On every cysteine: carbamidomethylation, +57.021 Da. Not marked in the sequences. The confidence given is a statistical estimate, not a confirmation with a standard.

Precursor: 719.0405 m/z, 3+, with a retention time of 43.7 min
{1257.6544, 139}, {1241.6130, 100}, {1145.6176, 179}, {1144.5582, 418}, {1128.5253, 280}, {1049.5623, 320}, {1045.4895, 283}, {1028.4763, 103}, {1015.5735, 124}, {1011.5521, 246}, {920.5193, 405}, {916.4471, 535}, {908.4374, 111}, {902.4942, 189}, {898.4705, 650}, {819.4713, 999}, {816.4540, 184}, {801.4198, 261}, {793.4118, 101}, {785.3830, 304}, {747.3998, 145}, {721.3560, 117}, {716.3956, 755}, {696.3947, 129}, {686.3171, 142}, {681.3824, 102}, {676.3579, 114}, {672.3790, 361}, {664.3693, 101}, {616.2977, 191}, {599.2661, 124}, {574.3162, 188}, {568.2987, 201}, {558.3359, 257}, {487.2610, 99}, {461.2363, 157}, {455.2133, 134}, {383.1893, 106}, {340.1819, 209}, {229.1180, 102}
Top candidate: MAKPEEVLIVEDENGNIVR (near certain, 99%)
Mods: none; Calculated mass: 2154.0991 Da; Explained intensity: 40%; Bond coverage: 9 of 18; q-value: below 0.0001; Order taken from the database: M1-E6, G15-R19
Fragment annotation: int PEEV (455.21), y5 (558.34), int PEEVL (568.30), y6 (672.38), int PEEVLI (681.38), b6 (686.32), b7 (785.38), y7 (801.42), b8 (898.47), y8 (916.45), b9 (1011.55), y9 (1045.49), y10 (1144.56)

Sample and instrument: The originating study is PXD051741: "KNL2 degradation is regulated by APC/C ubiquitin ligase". Material from Arabidopsis thaliana was analysed. Recorded for this sample: extract: IgG bead affinity purification, in-gel tryptic digest. Cleavage enzyme: trypsin. Instrument for these spectra: maXis.